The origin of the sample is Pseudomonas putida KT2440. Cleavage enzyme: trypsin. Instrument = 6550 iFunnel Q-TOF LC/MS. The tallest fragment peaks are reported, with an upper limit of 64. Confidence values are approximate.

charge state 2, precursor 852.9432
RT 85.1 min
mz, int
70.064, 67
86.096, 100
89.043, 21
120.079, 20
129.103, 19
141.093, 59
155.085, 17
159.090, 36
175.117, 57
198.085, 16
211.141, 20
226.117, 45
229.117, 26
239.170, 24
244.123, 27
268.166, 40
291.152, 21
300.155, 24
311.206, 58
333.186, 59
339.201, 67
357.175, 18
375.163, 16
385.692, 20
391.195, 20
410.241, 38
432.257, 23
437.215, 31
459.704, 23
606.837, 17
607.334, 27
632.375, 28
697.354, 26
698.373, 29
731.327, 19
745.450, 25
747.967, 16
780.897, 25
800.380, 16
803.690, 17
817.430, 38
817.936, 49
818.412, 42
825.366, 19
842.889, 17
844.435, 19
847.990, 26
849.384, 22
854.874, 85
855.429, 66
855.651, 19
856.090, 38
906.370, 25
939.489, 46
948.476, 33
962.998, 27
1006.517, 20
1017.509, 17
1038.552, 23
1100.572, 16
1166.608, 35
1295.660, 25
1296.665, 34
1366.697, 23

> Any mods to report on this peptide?
None to report.

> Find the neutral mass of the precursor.
Result 1703.872 Da; calc: (m/z − 1.00728) × 2.

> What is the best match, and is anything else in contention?
APGLAEQVLEFIFDR
Reliability: 0.99

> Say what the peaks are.
175.117 -> y1 +R, 437.215 -> y3 +FD, 697.354 -> y5 +FI, 939.489 -> y7 +LE, 1038.552 -> y8 +V, 1166.608 -> y9 +Q, 1295.660 -> y10 +E, 1366.697 -> y11 +A, 817.430 -> y14^2 +PGL, 226.117 -> b3 +APG, 339.201 -> b4 +L, 410.241 -> b5 +A, 311.206 -> a4, 844.435 -> prec-17^2, 268.166 -> PGL internal, 357.175 -> EQV internal, 70.064 -> immonium P, 86.096 -> immonium L/I, 120.079 -> immonium F, 817.936 -> y14^2 M+1, 1296.665 -> y10 M+1

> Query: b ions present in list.
b3, b4 and b5.

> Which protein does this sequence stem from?
Glycine--tRNA ligase beta subunit (glyS, Q88RR9), residues 512 to 526.

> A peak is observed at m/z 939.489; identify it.
That's y7 at m/z 939.489, in other words the last 7 residues (LEFIFDR), charge 1+.

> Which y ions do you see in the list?
y1, y3, y5, y7, y8, y9, y10, y11 and y14.